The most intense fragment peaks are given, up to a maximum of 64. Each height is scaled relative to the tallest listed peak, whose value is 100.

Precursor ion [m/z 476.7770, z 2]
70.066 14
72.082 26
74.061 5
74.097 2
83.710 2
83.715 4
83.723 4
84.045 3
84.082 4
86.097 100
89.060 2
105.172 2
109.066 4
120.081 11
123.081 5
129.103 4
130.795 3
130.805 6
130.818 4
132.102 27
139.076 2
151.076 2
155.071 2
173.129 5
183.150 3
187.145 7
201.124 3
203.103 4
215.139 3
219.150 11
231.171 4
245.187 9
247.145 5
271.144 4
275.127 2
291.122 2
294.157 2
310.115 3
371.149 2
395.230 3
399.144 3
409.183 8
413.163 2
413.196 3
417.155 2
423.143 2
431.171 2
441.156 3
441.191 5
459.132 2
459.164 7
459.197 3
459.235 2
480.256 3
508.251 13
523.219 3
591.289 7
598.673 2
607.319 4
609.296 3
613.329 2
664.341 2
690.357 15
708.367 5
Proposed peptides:
* VGHDVVTLL (99%)
Modified residues: none; Mass error: +0.5 ppm; Bond coverage: 6 of 8; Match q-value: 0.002; Precursor neutral mass: 951.539 Da; Residues whose order the peaks leave open: V1-H3
Marked peaks:
72.082: imm V
74.061: imm T
86.097: imm L/I
129.103: a2
132.102: y1
173.129: internal VT-CO
187.145: internal TL-CO
201.124: internal VT
215.139: internal TL
245.187: y2
294.157: b3
310.115: internal GHD
409.183: b4
480.256: a5
508.251: b5
607.319: b6
690.357: b7-H2O
708.367: b7

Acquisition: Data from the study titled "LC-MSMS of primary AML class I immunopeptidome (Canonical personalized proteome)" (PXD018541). Derived from Homo sapiens. Data were acquired on peptides that had not been treated with a protease. The instrument used was Q Exactive HF.